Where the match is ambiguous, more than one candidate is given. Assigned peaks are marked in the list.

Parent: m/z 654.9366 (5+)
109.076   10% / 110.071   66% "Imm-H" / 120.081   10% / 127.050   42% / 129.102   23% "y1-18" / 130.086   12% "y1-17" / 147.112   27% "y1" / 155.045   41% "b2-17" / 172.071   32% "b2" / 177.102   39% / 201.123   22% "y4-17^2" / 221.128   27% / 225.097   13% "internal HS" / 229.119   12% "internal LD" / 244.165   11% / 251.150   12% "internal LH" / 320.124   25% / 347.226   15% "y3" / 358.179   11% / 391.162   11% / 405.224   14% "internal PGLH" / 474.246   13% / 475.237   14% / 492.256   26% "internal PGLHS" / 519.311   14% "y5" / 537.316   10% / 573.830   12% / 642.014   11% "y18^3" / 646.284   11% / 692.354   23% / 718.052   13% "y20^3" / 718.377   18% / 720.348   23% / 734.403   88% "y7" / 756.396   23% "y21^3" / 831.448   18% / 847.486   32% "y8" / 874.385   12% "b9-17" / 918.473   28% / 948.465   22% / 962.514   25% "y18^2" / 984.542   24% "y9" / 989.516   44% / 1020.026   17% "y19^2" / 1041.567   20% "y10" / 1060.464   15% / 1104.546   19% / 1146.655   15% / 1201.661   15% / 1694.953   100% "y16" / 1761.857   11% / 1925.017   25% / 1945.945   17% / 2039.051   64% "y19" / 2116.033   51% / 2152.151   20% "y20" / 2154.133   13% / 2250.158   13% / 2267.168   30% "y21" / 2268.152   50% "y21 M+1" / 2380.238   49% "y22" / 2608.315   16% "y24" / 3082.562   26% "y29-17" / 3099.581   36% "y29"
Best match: GNPGLHSPMLDLDNDTRPSVLGHLSQTASLK, near certain, 99%
Formula: C139H228N42O47S; Share of listed intensity explained: 61%; Bond coverage: 15 of 30; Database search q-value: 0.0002; Measured neutral mass: 3269.647 Da

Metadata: Conditions of this sample: material: cells. Proteolysis: trypsin. The instrument was Orbitrap Fusion Lumos.